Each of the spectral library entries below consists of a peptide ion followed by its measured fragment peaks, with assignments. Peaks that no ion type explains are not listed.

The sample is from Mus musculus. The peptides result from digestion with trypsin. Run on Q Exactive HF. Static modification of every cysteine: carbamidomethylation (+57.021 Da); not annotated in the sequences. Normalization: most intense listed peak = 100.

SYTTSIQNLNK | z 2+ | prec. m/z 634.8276
• 101.071 — 6 immonium Q
• 129.102 — 19 y1-H2O
• 130.086 — 8 y1-NH3
• 136.076 — 23 immonium Y
• 147.113 — 8 y1
• 223.108 — 100 a2
• 228.134 — 5 int NL
• 242.150 — 3 int IQ
• 243.109 — 6 int QN
• 244.130 — 4 y2-NH3
• 251.103 — 20 b2
• 261.156 — 13 y2
• 334.140 — 6 b3-H2O
• 352.150 — 4 b3
• 356.192 — 5 int IQN
• 374.240 — 6 y3
• 471.259 — 3 y4-NH3
• 488.284 — 13 y4
• 599.317 — 11 y5-NH3
• 616.343 — 12 y5
• 729.427 — 10 y6
• 816.459 — 20 y7
• 917.507 — 11 y8
• 1018.553 — 11 y9
Match confidence: 99%

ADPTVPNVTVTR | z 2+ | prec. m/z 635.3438
• 171.113 — 4 int PT-CO
• 175.119 — 5 y1
• 181.097 — 26 int PT-H2O
• 199.108 — 9 int PT
• 212.103 — 3 int PN
• 311.172 — 4 int VPN
• 367.161 — 10 b4-H2O
• 393.727 — 3 y7^2
• 466.231 — 3 b5-H2O
• 476.284 — 3 y4
• 484.241 — 2 b5
• 689.394 — 4 y6
• 768.430 — 2 y7-H2O
• 769.422 — 3 y7-NH3
• 786.447 — 100 y7
• 885.516 — 10 y8
• 986.565 — 5 y9
• 1083.613 — 2 y10
Match confidence: 99%

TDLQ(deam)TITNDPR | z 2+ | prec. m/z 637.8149
• 175.119 — 12 y1
• 189.087 — 5 a2
• 217.082 — 16 b2
• 255.145 — 6 y2-NH3
• 272.172 — 100 y2
• 330.166 — 5 b3
• 459.206 — 7 b4
• 602.290 — 10 y5
• 715.372 — 8 y6
• 816.420 — 15 y7
• 945.466 — 7 y8
Match confidence: 99%